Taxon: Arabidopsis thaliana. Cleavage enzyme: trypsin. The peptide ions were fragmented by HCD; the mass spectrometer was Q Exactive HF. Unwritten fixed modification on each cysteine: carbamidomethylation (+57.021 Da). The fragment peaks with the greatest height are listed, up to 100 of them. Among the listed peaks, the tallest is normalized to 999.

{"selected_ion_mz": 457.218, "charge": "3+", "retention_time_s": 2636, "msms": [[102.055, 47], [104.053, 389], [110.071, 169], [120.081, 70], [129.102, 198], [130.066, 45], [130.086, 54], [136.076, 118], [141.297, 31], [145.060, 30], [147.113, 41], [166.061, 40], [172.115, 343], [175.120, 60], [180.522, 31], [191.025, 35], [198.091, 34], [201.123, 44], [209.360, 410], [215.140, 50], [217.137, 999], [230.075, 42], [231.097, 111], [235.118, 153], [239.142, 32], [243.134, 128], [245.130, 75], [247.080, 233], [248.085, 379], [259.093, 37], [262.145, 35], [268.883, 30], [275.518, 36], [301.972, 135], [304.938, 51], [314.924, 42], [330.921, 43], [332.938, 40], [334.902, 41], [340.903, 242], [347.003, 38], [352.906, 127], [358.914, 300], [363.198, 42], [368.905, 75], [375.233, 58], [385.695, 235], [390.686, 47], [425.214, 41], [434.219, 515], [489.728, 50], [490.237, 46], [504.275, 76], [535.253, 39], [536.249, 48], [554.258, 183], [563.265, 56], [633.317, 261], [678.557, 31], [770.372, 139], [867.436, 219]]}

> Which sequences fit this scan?
MIEEPHEELSR (confidence 99%)

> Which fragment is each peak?
E immonium 102.06, M immonium 104.05, H immonium 110.07, y1+ 175.12, LS internal 201.12, IE-CO internal 215.14, a2+ 217.14, EE-CO internal 231.10, PH internal 235.12, IE internal 243.13, b2+ 245.13, EE internal 259.09, y3+ 375.23, y6++ 385.70, y7-H2O++ 425.21, y7++ 434.22, y8-H2O++ 489.73, y8-NH3++ 490.24, y4+ 504.28, y9-H2O++ 554.26, y9++ 563.27, y5+ 633.32, y6+ 770.37, y7+ 867.44